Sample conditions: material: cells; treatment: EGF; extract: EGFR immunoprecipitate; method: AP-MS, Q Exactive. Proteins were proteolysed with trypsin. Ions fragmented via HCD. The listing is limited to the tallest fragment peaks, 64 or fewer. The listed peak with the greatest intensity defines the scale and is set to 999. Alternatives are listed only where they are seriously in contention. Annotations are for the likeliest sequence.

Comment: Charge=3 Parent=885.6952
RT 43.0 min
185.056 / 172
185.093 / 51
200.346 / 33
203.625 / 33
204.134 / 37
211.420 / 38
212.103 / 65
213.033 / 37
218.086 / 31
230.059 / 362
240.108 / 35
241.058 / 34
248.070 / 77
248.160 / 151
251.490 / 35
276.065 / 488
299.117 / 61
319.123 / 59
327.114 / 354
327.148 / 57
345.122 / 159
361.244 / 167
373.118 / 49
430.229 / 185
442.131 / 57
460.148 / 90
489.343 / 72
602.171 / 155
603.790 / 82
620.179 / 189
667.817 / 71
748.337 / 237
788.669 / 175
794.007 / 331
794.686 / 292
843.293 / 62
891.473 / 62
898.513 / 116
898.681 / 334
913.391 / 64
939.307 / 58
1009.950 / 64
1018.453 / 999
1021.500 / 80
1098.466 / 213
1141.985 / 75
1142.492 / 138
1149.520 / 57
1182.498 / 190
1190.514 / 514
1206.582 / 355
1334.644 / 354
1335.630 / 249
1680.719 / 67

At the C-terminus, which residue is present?
It is lysine (K).

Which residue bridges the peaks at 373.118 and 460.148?
Observed 87.030, residue mass 87.032, matched to serine (S).

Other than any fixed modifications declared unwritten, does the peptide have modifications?
Yes, list carbamidomethylation on C1, carbamidomethylation on C5, carbamidomethylation on C10 and carbamidomethylation on C18.

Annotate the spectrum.
y18^2 at 1018.45, y21^2 at 1190.51, b2 at 276.07, y10 at 1206.58, y12 at 1334.64, y21^3 at 794.01, y19^2 at 1098.47, b5 at 620.18, y3 at 361.24, a3 at 345.12, b5-H2O at 602.17, y2 at 248.16, y20^2 iso1 at 1142.49, b4 at 460.15, y10^2 at 603.79, a2 at 248.07, y20^2 at 1141.99, y4 at 489.34, y12^2 at 667.82, int(PN) at 212.10, y18-NH3^2 at 1009.95, y7 at 891.47, int(PS) at 185.09, b3 at 373.12

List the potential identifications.
C[+57.0215]DPSC[+57.0215]PNGSC[+57.0215]WGAGEENC[+57.0215]QKLTK - 0.99